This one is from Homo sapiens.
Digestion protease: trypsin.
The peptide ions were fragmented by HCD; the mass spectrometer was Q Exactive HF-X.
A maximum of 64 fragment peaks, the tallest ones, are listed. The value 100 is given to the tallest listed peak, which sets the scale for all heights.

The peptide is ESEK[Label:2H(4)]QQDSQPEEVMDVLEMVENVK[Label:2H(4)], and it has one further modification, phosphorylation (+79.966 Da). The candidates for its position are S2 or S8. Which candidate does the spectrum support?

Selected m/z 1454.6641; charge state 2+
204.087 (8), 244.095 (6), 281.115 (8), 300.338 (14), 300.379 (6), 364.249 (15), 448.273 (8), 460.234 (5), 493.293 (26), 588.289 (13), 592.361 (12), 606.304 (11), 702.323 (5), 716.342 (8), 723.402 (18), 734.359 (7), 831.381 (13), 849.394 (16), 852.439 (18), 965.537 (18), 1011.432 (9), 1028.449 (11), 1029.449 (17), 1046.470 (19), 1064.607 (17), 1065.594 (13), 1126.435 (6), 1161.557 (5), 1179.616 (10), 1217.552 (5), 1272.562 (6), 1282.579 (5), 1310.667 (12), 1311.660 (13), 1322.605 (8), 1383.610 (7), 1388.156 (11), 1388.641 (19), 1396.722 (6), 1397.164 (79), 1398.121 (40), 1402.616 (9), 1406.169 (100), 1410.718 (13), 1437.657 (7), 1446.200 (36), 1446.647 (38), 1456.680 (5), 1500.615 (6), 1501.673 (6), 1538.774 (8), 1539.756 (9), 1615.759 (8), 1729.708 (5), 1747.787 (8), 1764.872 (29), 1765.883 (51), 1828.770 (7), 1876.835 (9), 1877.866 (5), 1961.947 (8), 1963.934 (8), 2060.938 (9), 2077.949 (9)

The fragment evidence, b5 at 606.304, b6 at 734.359 and b7 at 849.394, agrees with S8 but not with S2. Answer: S8 (ESEK[Label:2H(4)]QQDS[Phospho]QPEEVMDVLEMVENVK[Label:2H(4)]).

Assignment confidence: very strong
Ion assignments:
* 364.249 = y3
* 460.234 = b4-H2O
* 493.293 = y4
* 588.289 = b5-H2O
* 592.361 = y5
* 606.304 = b5
* 723.402 = y6
* 734.359 = b6
* 831.381 = b7-H2O
* 849.394 = b7
* 852.439 = y7
* 965.537 = y8
* 1046.470 = b9-H3PO4
* 1064.607 = y9
* 1126.435 = b9-H2O
* 1179.616 = y10
* 1272.562 = b11-H3PO4
* 1310.667 = y11
* 1311.660 = y11 isotope
* 1538.774 = y13
* 1729.708 = b14
* 1764.872 = y15
* 1765.883 = y15 isotope
* 1961.947 = y17-H3PO4